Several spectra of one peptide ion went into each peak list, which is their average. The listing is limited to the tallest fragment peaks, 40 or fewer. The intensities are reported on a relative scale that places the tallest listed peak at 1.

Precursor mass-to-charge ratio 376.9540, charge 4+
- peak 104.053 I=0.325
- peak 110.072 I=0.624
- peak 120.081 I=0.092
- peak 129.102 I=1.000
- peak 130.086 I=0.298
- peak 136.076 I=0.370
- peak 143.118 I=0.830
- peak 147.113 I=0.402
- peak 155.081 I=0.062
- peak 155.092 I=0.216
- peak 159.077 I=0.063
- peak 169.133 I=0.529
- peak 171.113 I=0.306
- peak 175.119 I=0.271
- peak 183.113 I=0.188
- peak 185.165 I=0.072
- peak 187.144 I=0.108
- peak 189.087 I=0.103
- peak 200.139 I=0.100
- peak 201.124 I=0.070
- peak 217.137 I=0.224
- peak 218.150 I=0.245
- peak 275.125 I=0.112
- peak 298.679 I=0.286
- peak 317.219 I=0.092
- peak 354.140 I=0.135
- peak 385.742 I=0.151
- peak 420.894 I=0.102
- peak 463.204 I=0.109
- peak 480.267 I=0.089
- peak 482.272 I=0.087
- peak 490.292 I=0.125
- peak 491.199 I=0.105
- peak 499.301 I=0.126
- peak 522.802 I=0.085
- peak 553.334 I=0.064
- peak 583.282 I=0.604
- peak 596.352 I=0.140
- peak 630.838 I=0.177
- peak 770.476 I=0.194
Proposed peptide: LMSEHHPDKLVAK, 99%
Elemental formula: C66H109N19O19S
Monoisotopic mass: 1503.7868 Da
Share of listed intensity explained: 47%
Protein: Co-chaperone protein DjlA (djlA, P31680)
Position in protein: 228-240
Species: Escherichia coli
Fragment assignments: 147.113 (y1), 218.150 (y2), 317.219 (y3), 770.476 (y7), 385.742 (y7++), 522.802 (y9++), 630.838 (y11++), 420.894 (y11+++), 129.102 (y1-H2O), 130.086 (y1-NH3), 200.139 (y2-H2O), 201.124 (y2-NH3), 217.137 (a2), 354.140 (int. SEH), 491.199 (int. SEHH), 553.334 (int. PDKLV), 104.053 (immonium M), 110.072 (immonium H)

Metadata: The sample material stems from Escherichia coli. The experiment used HCD for fragmentation.